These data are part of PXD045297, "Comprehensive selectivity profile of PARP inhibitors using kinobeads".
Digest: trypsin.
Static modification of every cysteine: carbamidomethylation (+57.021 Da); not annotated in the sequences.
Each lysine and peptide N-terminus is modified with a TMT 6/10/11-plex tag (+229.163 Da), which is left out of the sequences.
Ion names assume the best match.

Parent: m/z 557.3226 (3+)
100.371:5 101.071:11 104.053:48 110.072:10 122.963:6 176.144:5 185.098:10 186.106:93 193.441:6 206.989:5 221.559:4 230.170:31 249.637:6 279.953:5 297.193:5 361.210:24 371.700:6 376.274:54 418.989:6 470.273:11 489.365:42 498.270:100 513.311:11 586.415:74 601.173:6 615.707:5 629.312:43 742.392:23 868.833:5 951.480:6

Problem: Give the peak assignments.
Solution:
- 498.270: b2
- 586.415: y3
- 376.274: y1
- 104.053: immonium M
- 629.312: b3
- 489.365: y2
- 230.170: whole tag
- 361.210: b1
- 742.392: b4
- 101.071: immonium Q
- 470.273: a2
- 110.072: immonium H
- 249.637: b2++
- 371.700: b4++

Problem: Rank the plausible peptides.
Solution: MHMLQVDPLK, 99%

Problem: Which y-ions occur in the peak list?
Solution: y1, y2 and y3.

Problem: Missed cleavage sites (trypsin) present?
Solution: Missed cleavages: none.

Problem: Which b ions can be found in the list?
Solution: b1, b2, b3 and b4.

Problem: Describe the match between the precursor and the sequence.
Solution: The computed m/z is 557.3226; the error is therefore -0.1 ppm.